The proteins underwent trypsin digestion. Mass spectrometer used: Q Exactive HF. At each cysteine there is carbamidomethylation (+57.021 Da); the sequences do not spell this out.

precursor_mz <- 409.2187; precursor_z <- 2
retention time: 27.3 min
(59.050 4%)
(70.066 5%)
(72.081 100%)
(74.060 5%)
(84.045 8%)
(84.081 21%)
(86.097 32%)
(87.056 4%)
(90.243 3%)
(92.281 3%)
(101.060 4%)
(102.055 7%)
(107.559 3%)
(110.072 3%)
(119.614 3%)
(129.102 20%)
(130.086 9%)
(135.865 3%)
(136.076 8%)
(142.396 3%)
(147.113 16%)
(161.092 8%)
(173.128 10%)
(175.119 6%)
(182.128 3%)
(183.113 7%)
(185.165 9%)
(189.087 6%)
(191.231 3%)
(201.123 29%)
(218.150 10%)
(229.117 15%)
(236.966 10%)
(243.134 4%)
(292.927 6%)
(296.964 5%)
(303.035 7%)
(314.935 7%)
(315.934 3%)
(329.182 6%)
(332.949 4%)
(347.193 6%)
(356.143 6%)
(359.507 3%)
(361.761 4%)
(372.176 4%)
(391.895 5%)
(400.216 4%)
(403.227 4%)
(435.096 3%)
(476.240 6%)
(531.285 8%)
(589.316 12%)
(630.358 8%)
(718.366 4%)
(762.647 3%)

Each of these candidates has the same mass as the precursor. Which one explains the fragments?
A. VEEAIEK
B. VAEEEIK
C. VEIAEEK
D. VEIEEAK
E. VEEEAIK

Best fit: D

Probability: 0.99
What each peak is:
72.081  imm V
86.097  imm L/I
201.123  a(2)
84.081  imm K-NH3
129.102  y(1)-H2O
147.113  y(1)
229.117  b(2)
589.316  y(5)
218.150  y(2)
130.086  y(1)-NH3
84.045  imm E-H2O
102.055  imm E
347.193  y(3)
476.240  y(4)
329.182  y(3)-H2O
718.366  y(6)
372.176  internal EIE
243.134  internal EI
400.216  parent-H2O^2